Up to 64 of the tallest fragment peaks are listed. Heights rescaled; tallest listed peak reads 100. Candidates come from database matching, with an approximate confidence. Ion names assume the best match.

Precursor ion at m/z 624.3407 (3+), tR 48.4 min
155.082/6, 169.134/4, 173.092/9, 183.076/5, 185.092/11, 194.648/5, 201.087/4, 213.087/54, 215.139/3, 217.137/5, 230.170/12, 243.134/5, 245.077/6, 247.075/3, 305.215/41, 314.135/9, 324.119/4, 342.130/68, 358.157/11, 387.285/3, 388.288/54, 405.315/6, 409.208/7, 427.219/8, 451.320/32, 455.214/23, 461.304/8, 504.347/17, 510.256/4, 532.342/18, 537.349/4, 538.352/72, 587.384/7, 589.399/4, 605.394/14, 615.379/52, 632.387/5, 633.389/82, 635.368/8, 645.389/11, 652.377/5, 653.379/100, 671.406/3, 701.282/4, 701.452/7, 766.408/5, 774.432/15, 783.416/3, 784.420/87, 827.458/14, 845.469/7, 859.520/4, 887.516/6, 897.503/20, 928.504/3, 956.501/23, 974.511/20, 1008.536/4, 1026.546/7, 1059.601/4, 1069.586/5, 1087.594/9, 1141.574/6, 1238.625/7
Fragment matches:
- 173.092: a(2)
- 183.076: b(2)-H2O
- 185.092: PD-CO internal
- 201.087: b(2)
- 213.087: PD internal
- 215.139: EL-CO internal
- 243.134: EL internal
- 245.077: DE internal
- 247.075: MD internal
- 305.215: cleaved tag
- 324.119: PDE-H2O internal
- 342.130: PDE internal
- 451.320: y(1)
- 455.214: PDEL internal
- 504.347: AK(tmtpro) internal
- 538.352: y(2)
- 605.394: a(3)
- 615.379: b(3)-H2O
- 633.389: b(3)
- 635.368: y(3)-H2O
- 645.389: K(tmtpro)PD internal
- 653.379: y(3)
- 701.282: PDELMD internal
- 766.408: y(4)-H2O
- 774.432: K(tmtpro)PDE internal
- 784.420: y(4)
- 827.458: b(5)-H2O
- 845.469: b(5)
- 897.503: y(5)
- 956.501: b(6)-H2O
- 974.511: b(6)
- 1008.536: y(6)-H2O
- 1026.546: y(6)
- 1059.601: a(7)
- 1069.586: b(7)-H2O
- 1087.594: b(7)
- 1141.574: y(7)
- 1238.625: y(8)
Leading candidate: EAK(tmtpro)PDELMDSK(tmtpro) (99%)
Modified residues: a TMTpro tag on K3 and a TMTpro tag on K11 | Calculated mass: 1870.0003 Da | Precursor error: -0.0 ppm | Cleavages seen: 9 of 10 | Protein: Vesicle-associated membrane protein-associated protein A (Vapa, Q9Z270) | Position in protein: 115-125 | Residues whose order the peaks leave open: E1-A2

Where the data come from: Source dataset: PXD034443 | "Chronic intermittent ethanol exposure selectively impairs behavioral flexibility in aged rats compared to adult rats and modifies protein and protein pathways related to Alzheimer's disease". The sample originates from Rattus norvegicus. Conditions of this sample: material: hippocampus; time: young adult (8 weeks old at start); tmt mix: ethanol gavage and water gavage rats; fraction: 12. Protease used: trypsin. Run on Q Exactive HF.